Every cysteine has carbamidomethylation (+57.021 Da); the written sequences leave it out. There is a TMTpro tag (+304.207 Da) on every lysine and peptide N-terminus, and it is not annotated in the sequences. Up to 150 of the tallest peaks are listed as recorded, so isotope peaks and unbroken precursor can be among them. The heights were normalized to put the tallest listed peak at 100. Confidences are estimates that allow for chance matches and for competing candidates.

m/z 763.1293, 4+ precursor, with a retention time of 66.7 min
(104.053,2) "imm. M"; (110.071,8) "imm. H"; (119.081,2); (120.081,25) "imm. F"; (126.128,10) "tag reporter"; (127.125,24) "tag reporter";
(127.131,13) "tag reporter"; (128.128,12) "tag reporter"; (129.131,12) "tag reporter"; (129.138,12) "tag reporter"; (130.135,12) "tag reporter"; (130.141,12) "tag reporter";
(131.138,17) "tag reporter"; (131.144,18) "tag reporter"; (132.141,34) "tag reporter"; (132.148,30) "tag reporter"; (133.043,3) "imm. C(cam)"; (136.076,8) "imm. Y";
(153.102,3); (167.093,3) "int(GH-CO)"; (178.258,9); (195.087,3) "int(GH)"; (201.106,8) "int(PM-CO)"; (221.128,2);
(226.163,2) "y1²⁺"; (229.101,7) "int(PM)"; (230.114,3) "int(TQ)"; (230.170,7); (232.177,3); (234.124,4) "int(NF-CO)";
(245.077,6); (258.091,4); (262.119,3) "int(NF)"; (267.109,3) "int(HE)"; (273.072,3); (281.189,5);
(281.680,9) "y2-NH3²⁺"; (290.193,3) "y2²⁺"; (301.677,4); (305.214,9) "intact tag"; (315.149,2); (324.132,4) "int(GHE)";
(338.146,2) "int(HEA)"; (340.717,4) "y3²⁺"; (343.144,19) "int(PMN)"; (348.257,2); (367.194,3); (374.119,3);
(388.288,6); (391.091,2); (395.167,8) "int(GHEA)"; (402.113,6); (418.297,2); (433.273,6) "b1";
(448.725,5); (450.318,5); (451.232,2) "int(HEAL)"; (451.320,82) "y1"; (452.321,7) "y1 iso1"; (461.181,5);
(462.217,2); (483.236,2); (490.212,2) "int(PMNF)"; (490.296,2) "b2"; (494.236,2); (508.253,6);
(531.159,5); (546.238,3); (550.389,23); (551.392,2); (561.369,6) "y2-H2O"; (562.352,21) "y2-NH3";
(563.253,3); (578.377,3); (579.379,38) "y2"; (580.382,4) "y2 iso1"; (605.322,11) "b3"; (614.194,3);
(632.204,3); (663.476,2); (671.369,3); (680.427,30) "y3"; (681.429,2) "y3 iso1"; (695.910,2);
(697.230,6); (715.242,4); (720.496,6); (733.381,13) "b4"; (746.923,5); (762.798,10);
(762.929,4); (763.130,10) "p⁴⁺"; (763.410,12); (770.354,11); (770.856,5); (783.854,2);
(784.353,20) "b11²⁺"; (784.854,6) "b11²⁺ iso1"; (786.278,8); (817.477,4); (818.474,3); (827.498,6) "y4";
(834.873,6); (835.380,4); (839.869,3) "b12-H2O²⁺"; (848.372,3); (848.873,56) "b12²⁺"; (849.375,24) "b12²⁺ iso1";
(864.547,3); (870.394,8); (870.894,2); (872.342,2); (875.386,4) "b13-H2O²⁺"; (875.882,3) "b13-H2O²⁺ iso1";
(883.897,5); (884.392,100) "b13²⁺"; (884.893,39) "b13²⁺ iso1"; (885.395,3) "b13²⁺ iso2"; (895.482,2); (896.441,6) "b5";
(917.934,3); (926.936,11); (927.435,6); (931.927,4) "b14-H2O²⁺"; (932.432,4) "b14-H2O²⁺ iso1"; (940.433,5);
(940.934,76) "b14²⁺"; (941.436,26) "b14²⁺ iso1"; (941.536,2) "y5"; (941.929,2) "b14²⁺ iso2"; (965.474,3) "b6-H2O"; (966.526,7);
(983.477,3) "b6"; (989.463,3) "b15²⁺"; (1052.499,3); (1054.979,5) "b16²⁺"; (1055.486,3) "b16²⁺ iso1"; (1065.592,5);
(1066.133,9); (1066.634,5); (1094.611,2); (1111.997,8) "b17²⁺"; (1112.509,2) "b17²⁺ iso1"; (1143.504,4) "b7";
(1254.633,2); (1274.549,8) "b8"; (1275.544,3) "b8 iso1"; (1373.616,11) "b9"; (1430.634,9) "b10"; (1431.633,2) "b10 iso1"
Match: QGDQYSCMVGHEALPMNFTQK, probability 99%
Theoretical neutral mass: 3048.4753 Da
Share of listed intensity explained: 76%
Cleavages seen: 20 of 20
Residues the ladder does not order: none

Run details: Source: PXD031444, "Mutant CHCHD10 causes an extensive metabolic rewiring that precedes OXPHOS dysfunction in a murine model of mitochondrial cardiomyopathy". The sample under study is from Mus musculus. Sample details: material: heart. The protease used was trypsin. Run on Orbitrap Fusion Lumos, fragmented with HCD.